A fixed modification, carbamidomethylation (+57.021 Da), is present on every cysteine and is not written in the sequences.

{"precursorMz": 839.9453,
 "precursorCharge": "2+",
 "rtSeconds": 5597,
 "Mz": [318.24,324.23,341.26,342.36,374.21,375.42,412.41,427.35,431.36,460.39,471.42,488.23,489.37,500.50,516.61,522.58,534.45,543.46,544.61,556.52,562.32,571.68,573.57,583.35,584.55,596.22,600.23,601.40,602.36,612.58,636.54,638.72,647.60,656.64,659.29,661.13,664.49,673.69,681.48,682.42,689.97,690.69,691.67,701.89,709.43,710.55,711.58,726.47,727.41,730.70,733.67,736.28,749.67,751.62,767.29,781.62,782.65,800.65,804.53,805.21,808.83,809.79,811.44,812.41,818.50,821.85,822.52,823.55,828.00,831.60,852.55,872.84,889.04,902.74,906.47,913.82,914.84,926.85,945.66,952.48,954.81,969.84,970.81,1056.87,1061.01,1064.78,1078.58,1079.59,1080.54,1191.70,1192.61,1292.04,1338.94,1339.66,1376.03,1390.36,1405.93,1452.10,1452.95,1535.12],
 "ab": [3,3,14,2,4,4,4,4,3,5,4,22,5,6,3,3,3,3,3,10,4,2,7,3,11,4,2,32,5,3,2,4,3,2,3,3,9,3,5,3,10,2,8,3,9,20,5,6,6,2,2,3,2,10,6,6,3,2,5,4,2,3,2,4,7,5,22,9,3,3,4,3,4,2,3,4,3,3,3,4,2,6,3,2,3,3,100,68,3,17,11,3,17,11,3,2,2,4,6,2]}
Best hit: NILFLPEAASTFAER
Posterior probability: 0.99
Close rivals: n/a
Modifications: none
Molecular formula: C77H119N19O23
Theoretical neutral mass: 1677.8726 Da
Mass error: +2.0 ppm
Bonds covered: 5 of 14
Protein: cytochrome-c oxidase (coxB, Q1CZF2)
Residues: 7-21
Neutral mass: 1677.876 Da
Fragment matches: {"b3-17": 324.23, "b3": 341.26, "a4": 460.39, "b4": 488.23, "b4+i": 489.37, "b5-18": 583.35, "b5-17": 584.55, "b5": 601.40, "b5+i": 602.36, "b6-17": 681.48, "y6": 710.55, "y6+i": 711.58, "y8": 852.55, "b9-17": 952.48, "y10": 1078.58, "y10+i": 1079.59, "y11": 1191.70, "y11+i": 1192.61}

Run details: The biological source of the sample is Myxococcus xanthus DK 1622. Digestion: trypsin. Which instrument and fragmentation? LTQ Orbitrap Velos and CID. Fragment m/z values are accurate only to about 0.5.